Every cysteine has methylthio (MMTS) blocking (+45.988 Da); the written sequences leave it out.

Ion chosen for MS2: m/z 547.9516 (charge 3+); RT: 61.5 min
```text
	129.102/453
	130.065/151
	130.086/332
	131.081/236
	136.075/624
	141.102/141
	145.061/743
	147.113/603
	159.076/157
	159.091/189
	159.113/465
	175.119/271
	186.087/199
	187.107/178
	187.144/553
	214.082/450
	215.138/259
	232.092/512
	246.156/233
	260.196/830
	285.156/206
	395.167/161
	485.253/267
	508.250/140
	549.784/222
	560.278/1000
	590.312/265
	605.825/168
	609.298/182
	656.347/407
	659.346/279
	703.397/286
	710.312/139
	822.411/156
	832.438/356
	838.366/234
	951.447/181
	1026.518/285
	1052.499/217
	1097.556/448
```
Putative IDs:
* SGSVTIAGHELTGGDIK (99%)
PTMs: none | Chemical formula: C69H116N20O26 | Cleavages seen: 12 of 16 | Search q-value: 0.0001 | Neutral mass: 1640.833 Da | Stretches of unproven order: S1-G2, T12-D15
Labelled peaks:
129.102  y1-H2O
130.086  y1-NH3
131.081  internal TG-CO
145.061  b2
147.113  y1
159.076  internal TG
159.113  internal SV-CO
187.107  internal SV
187.144  internal TI-CO
214.082  b3-H2O
215.138  internal TI
232.092  b3
260.196  y2
395.167  internal AGHE
485.253  y9²⁺
590.312  y6
605.825  y12²⁺
656.347  y13²⁺
703.397  y7
832.438  y8
1026.518  y10
1097.556  y11

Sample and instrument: Sampled organism(s): Marchantia polymorpha. The enzyme used for digestion was trypsin. Which instrument and fragmentation? Orbitrap Exploris 480 and HCD.